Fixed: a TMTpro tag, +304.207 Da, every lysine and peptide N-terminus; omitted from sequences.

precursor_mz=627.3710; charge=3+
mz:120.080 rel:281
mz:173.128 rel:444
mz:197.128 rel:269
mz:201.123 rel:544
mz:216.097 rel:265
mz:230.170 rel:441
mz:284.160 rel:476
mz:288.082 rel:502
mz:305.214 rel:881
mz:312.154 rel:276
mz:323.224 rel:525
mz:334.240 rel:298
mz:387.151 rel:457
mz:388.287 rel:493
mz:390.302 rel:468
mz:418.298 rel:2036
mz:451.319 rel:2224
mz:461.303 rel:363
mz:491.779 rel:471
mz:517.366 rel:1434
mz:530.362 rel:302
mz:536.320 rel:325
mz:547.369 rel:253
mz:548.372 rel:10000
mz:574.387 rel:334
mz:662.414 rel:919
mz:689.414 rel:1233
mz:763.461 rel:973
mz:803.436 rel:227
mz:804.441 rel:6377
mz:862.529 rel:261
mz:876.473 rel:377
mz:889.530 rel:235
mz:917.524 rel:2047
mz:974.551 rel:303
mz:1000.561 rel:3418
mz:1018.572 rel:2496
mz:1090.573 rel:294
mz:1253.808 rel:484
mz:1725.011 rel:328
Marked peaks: 173.13 = internal TV-CO, 201.12 = internal TV, 216.10 = internal TN, 288.08 = internal GDD, 305.21 = intact tag, 387.15 = internal VGDD, 390.30 = a1, 418.30 = b1, 451.32 = y1, 517.37 = b2, 530.36 = y2-H2O, 548.37 = y2, 574.39 = b3, 662.41 = y3, 689.41 = b4, 763.46 = y4, 804.44 = b5, 862.53 = y5, 889.53 = a6, 917.52 = b6, 1000.56 = b7-H2O, 1018.57 = b7
Best match: IVGDDLTVTNPK (near certain, 99%)
PTMs: only the fixed ones; Formula: C71[13C]14H144N16[15N]4O26; Precursor mass error: -0.0 ppm; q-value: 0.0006; Peptide ends: one end was not made by the enzyme

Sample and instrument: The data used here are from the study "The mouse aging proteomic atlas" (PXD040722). Derived from Mus musculus. Digested with trypsin. These spectra were measured on Orbitrap Fusion Lumos.